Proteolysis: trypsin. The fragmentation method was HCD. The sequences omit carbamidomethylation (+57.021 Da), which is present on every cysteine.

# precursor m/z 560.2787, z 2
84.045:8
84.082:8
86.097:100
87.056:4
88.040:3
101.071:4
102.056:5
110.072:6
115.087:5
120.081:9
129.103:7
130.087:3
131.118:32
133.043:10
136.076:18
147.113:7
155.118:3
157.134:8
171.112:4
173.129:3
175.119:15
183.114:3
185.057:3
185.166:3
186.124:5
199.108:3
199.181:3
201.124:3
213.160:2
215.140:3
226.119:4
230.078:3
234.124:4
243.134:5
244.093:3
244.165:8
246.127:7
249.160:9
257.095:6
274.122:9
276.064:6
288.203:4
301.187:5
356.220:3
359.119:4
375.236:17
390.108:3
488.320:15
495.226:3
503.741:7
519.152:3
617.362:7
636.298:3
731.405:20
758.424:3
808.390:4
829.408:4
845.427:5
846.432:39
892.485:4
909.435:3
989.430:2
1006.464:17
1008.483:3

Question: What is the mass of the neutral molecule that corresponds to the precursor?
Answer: Neutral mass: 1118.543 Da; formula: (m/z − 1.00728) × 2.

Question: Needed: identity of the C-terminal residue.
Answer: It is arginine (R).

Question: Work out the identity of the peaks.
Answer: y1 +R = 175.119, y2 +L = 288.203, y3 +S = 375.236, y4 +I = 488.320, y5 +E = 617.362, y6 +N = 731.405, y7 +D = 846.432, y8 +C = 1006.464, y8 2+ = 503.741, b2 +LC = 274.122, y7-NH3 = 829.408, y8-NH3 = 989.430, y8-NH3 2+ = 495.226, a2 = 246.127, internal-IS-CO = 173.129, internal-IS-H2O = 183.114, internal-IS = 201.124, internal-EI-CO = 215.140, internal-DN = 230.078, internal-EI = 243.134, internal-NE = 244.093, internal-CD = 276.064, internal-DNE = 359.119, internal-CDN = 390.108, internal-CDNE = 519.152, imm. E-H2O = 84.045, imm. L/I = 86.097, imm. N = 87.056, imm. D = 88.040, imm. E = 102.056, imm. C(cam) = 133.043

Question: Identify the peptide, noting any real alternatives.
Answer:
1. LCDNEISLR | 99%

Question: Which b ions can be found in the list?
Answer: b2.

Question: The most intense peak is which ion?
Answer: Ion imm. L/I is the peak at m/z 86.097: the immonium ion of leucine or isoleucine.